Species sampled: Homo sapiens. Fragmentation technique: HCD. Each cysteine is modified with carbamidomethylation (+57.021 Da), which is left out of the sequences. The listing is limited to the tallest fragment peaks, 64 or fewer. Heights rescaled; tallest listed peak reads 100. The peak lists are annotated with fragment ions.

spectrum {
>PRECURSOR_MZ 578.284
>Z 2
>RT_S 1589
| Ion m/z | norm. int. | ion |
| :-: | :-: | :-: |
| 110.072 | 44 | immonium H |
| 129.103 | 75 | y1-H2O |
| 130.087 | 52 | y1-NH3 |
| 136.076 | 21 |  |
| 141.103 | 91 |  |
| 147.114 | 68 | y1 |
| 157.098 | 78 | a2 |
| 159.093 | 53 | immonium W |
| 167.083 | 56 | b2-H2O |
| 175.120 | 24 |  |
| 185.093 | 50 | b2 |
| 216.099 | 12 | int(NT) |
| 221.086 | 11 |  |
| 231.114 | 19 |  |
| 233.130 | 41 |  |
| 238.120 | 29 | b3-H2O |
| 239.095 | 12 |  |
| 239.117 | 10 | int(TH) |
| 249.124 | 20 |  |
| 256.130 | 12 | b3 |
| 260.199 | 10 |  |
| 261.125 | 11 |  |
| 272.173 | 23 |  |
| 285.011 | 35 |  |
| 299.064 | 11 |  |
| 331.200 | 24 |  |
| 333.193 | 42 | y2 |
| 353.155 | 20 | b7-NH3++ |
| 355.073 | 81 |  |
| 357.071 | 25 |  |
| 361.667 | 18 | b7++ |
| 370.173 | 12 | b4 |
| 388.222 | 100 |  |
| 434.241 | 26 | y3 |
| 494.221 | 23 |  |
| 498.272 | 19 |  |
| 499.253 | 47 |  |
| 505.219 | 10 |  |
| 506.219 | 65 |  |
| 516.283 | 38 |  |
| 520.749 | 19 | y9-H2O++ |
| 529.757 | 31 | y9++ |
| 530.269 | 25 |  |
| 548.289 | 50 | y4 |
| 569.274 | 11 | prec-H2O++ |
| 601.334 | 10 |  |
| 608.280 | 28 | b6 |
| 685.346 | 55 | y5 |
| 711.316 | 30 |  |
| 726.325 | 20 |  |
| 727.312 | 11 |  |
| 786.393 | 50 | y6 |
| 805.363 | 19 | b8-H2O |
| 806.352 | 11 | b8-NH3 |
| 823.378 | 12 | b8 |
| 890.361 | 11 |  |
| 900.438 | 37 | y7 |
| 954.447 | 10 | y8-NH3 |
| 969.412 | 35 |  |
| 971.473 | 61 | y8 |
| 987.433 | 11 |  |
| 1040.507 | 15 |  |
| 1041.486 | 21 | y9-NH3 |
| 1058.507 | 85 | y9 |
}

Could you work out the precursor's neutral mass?
1154.553 Da, found by subtracting 1.00728 from the m/z and multiplying the difference by 2.

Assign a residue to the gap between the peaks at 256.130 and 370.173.
A residue mass of 114.043, that of asparagine (N), matches the observed gap of 114.043.

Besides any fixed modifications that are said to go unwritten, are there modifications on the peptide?
None.

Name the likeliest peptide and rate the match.
PSANTHNTWK (confident)

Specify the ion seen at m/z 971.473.
What appears at m/z 971.473 is y8, namely the last 8 residues (ANTHNTWK), charge 1+.

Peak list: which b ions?
b2, b3, b4, b6, b7 and b8.

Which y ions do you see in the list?
y1, y2, y3, y4, y5, y6, y7, y8 and y9.

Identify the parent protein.
Stromal cell-derived factor 2-like protein 1 (SDF2L1, Q9HCN8), residues 192 to 201.